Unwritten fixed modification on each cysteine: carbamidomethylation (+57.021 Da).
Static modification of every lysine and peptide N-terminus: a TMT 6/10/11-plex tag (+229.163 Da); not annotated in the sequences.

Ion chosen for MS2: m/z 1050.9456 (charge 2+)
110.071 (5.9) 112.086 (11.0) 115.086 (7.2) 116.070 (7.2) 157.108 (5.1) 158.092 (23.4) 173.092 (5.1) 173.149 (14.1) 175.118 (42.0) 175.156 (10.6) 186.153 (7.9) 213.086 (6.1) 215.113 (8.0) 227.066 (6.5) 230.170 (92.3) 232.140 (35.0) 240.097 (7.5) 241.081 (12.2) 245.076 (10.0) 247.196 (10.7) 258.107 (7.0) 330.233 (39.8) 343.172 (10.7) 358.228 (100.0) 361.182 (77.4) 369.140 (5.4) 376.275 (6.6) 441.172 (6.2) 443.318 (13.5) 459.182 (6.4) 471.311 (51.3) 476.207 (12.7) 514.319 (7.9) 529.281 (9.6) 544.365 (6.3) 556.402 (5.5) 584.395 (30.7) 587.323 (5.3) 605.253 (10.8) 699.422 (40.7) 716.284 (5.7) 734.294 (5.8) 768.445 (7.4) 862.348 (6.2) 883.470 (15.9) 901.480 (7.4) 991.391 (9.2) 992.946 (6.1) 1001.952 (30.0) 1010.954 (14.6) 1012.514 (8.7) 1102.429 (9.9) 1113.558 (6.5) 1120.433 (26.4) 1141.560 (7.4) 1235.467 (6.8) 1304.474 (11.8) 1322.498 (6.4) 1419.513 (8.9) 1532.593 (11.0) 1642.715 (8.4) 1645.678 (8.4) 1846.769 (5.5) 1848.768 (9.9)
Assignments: 112.086 is Imm-R-NH3 | 157.108 is y1-H2O+ | 158.092 is y1-NH3+ | 175.118 is y1+ | 215.113 is y2-NH3+ | 227.066 is internal DE-H2O | 230.170 is whole tag | 232.140 is y2+ | 240.097 is internal EQ-H2O | 245.076 is internal DE | 258.107 is internal EQ | 330.233 is a1+ | 343.172 is y3-H2O+ | 358.228 is b1+ | 361.182 is y3+ | 443.318 is a2+ | 459.182 is y4-NH3+ | 471.311 is b2+ | 476.207 is y4+ | 556.402 is a3+ | 584.395 is b3+ | 605.253 is y5+ | 699.422 is b4+ | 716.284 is y6-H2O+ | 734.294 is y6+ | 768.445 is b5-H3PO4+ | 862.348 is y7+ | 883.470 is b6-H3PO4+ | 991.391 is y8+ | 1001.952 is prec-H3PO4++ | 1012.514 is b7-H3PO4+ | 1102.429 is y9-H2O+ | 1120.433 is y9+ | 1141.560 is b8-H3PO4+ | 1235.467 is y10+ | 1304.474 is y11-H3PO4+ | 1419.513 is y12-H3PO4+ | 1532.593 is y13-H3PO4+ | 1642.715 is b12-H3PO4+ | 1645.678 is y14-H3PO4+
Interpretation: QLLDS(ph)DEEQEEDEGR [99%]
PTMs: phosphorylation on S5; Chemical formula: C78[13C]4H131N21[15N]O40P; Theoretical neutral mass: 2099.8735 Da; Mass error: +1.5 ppm; Share of listed intensity explained: 81%; Cleavages seen: 14 of 14; Species: Homo sapiens

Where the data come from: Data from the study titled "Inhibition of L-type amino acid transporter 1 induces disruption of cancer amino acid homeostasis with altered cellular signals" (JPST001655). The biological material was derived from Homo sapiens. Sample conditions: material: biliary tract cancer cells; strain: KKU-100; time: 15 min; extract: Fe(III)-IMAC phosphopeptide enrichment. Enzyme: trypsin. For these measurements the instrument was Q Exactive.